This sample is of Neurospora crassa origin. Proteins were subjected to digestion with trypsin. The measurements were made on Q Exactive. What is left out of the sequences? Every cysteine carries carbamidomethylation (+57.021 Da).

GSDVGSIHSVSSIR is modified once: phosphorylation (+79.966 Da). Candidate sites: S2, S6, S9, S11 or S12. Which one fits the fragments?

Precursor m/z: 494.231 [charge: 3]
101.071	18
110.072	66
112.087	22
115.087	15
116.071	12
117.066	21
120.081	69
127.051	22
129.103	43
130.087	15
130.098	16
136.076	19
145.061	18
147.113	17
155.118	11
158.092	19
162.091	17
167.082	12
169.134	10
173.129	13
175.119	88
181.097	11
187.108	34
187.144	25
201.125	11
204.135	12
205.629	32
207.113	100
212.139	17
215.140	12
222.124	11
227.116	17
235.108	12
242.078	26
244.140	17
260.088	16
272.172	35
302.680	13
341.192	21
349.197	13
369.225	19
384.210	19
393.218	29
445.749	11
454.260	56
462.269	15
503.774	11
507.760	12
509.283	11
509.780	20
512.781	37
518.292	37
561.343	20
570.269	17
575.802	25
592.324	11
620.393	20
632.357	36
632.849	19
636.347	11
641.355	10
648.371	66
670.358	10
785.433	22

The evidence from y7^2 at 393.218, y6 at 648.371 and y7 at 785.433 fits S6 and not S9. The fragment evidence, b2 at 145.061 and b3 at 260.088, agrees with S6 but not with S2. Compatible with y7^2 at 393.218, y6 at 648.371 and y7 at 785.433: S6. Not compatible: S11. site: S6 | peptide: GSDVGS[Phospho]IHSVSSIR.

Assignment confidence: very high, 99%
Assigned peaks: 175.119 y1; 462.269 y4; 561.343 y5; 648.371 y6; 785.433 y7; 393.218 y7^2; 145.061 b2; 260.088 b3; 158.092 y1-17; 384.210 y7-18^2; 512.781 y10-98^2; 127.051 b2-18; 242.078 b3-18; 117.066 a2; 110.072 immonium H; 112.087 immonium R-17